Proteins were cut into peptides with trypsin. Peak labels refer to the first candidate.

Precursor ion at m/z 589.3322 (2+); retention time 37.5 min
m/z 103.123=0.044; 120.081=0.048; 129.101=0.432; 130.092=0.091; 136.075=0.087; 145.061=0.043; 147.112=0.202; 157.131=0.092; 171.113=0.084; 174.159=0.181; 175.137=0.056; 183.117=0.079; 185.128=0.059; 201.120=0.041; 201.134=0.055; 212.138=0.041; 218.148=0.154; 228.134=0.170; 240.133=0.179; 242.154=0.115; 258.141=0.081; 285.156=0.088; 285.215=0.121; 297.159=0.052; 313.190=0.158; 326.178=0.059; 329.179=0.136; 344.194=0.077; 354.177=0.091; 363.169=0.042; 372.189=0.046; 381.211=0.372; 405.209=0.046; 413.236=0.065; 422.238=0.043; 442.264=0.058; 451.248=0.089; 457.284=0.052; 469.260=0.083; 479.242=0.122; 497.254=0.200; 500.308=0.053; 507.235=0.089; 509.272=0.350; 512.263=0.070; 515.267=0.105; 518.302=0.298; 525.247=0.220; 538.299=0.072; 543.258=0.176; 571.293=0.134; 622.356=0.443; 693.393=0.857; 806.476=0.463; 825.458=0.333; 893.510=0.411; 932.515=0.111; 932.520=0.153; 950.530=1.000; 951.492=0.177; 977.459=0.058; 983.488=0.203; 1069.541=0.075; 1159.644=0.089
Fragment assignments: 129.101 [y1-H2O]; 136.075 [Y immonium]; 145.061 [int GS]; 147.112 [y1]; 171.113 [int GL]; 185.128 [int LA]; 201.120 [y2-NH3]; 218.148 [y2]; 228.134 [b3]; 285.156 [b4]; 344.194 [a5]; 354.177 [b5-H2O]; 363.169 [int QYA]; 372.189 [b5]; 381.211 [y3]; 509.272 [y4]; 538.299 [b7-H2O]; 622.356 [y5]; 693.393 [y6]; 806.476 [y7]; 893.510 [y8]; 932.520 [y9-H2O]; 950.530 [y9]
ID: GGLGSLAIQYAK
Probability correct: 99%
Molecular formula: C53H88N14O16
Monoisotopic mass: 1176.6503 Da
Mass error: -0.4 ppm
Cleavages seen: 9 of 11
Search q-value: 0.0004
Precursor neutral mass: 1176.650 Da
Specificity: one end was not made by the enzyme
Order not fixed by the main ion series: G1-L3